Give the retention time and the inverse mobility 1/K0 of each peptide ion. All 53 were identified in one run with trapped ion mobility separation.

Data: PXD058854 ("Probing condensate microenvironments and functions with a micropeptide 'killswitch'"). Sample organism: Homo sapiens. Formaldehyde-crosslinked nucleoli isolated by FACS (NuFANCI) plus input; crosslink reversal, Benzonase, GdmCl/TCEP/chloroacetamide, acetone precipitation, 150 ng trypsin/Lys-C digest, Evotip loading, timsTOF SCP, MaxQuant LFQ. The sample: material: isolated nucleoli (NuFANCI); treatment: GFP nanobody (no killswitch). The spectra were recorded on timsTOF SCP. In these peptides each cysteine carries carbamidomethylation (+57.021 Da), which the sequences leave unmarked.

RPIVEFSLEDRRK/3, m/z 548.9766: 26.4 min, 1/K0 0.854
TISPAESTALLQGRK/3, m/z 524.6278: 29.4 min, 1/K0 0.847
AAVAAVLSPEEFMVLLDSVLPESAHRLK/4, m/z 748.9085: 63.7 min, 1/K0 0.942
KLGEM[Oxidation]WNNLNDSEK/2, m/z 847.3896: 23.7 min, 1/K0 1.059
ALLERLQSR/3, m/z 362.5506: 23.2 min, 1/K0 0.704
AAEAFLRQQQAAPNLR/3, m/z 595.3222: 27.9 min, 1/K0 0.896
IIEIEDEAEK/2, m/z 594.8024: 25.7 min, 1/K0 0.945
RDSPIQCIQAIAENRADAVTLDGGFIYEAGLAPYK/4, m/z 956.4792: 57.1 min, 1/K0 0.945
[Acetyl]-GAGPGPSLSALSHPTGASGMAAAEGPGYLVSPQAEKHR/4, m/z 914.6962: 55.7 min, 1/K0 1.137
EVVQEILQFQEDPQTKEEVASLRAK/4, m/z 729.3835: 43.1 min, 1/K0 0.971
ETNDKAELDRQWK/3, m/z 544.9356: 16.9 min, 1/K0 0.829
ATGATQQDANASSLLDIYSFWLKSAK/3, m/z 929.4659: 60.8 min, 1/K0 1.129
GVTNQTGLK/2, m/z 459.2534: 13.6 min, 1/K0 0.786
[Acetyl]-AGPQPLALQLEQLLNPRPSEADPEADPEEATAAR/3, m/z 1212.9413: 62.6 min, 1/K0 1.253
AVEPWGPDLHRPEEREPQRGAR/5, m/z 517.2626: 22.3 min, 1/K0 0.801
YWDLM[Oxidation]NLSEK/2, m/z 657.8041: 38.0 min, 1/K0 0.955
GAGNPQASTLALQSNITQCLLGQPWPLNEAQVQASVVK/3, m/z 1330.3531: 60.9 min, 1/K0 1.315
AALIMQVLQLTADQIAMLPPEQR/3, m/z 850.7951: 64.2 min, 1/K0 1.072
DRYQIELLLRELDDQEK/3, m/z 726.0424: 48.5 min, 1/K0 0.973
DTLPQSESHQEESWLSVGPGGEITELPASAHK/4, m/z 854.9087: 42.6 min, 1/K0 0.994
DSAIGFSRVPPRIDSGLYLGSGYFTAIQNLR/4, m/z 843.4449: 55.2 min, 1/K0 1.055
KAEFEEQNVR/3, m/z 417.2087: 14.2 min, 1/K0 0.722
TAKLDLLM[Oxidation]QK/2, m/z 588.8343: 26.5 min, 1/K0 0.923
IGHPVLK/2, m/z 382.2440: 15.7 min, 1/K0 0.730
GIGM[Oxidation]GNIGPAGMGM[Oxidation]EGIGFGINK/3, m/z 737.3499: 42.8 min, 1/K0 0.991
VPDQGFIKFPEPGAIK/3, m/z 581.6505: 42.1 min, 1/K0 0.832
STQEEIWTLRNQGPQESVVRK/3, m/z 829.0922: 31.0 min, 1/K0 1.004
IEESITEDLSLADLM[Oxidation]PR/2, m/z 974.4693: 49.3 min, 1/K0 1.166
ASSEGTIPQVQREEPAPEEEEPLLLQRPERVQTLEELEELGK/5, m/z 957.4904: 47.0 min, 1/K0 1.059
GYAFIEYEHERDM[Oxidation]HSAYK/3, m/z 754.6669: 25.0 min, 1/K0 0.947
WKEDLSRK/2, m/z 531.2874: 13.0 min, 1/K0 0.852
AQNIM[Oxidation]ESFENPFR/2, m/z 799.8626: 39.1 min, 1/K0 1.041
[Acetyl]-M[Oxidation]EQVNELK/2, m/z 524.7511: 21.9 min, 1/K0 0.872
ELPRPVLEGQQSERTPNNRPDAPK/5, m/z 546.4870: 22.3 min, 1/K0 0.886
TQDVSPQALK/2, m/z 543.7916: 18.4 min, 1/K0 0.853
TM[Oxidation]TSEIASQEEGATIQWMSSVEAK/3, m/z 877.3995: 45.9 min, 1/K0 1.067
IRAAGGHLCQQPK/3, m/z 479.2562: 11.6 min, 1/K0 0.854
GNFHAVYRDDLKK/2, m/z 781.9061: 16.1 min, 1/K0 1.064
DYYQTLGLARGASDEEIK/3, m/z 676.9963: 35.8 min, 1/K0 0.973
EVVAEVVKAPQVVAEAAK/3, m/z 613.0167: 37.9 min, 1/K0 0.894
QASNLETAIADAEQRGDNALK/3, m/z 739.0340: 40.8 min, 1/K0 1.058
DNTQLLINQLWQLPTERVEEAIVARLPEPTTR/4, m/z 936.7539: 62.9 min, 1/K0 1.123
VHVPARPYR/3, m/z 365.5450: 14.1 min, 1/K0 0.717
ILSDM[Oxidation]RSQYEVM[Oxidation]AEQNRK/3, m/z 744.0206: 18.1 min, 1/K0 0.970
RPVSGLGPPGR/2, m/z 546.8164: 16.5 min, 1/K0 0.863
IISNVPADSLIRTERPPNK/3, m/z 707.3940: 30.5 min, 1/K0 0.963
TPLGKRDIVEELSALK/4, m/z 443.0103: 39.5 min, 1/K0 0.728
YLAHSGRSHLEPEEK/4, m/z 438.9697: 12.1 min, 1/K0 0.777
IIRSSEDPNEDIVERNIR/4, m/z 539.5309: 25.0 min, 1/K0 0.820
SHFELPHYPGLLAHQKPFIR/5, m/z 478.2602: 38.9 min, 1/K0 0.796
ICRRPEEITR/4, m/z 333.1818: 12.1 min, 1/K0 0.669
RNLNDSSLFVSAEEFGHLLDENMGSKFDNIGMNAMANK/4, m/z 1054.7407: 60.6 min, 1/K0 1.161
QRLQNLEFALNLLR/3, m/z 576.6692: 52.0 min, 1/K0 0.835